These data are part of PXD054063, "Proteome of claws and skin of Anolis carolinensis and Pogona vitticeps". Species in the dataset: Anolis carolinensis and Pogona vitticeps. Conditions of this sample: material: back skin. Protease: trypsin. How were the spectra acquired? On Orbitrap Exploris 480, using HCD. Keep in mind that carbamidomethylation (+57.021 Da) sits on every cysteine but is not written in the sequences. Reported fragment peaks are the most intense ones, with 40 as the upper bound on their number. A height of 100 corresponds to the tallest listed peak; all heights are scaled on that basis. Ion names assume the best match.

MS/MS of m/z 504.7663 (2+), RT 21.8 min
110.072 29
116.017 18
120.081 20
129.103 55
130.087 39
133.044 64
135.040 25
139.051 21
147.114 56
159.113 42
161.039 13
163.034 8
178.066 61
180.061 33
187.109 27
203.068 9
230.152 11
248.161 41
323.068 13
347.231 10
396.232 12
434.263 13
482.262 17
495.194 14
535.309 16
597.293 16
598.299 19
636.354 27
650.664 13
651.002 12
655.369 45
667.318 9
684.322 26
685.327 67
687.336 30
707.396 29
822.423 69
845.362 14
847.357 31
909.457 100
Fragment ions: 147.114 [y1]; 347.231 [y3]; 434.263 [y4]; 535.309 [y5]; 636.354 [y6]; 707.396 [y7]; 822.423 [y8]; 909.457 [y9]; 187.109 [b2]; 129.103 [y1-H2O]; 130.087 [y1-NH3]; 159.113 [a2]
Putative IDs:
* VSDATTSSLK (0.99)
Modifications: none | Elemental formula: C41H73N11O18 | Calculated mass: 1007.5135 Da | Intensity explained: 41% | Cleavages seen: 8 of 9 | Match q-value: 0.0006 | Source protein: Collagen alpha-1(XII) chain isoform X1 (COL12A1, A0ABM5GDJ7) | Protein's organism: Pogona vitticeps | Neutral mass: 1007.518 Da | Order not shown by the fragments: S8-L9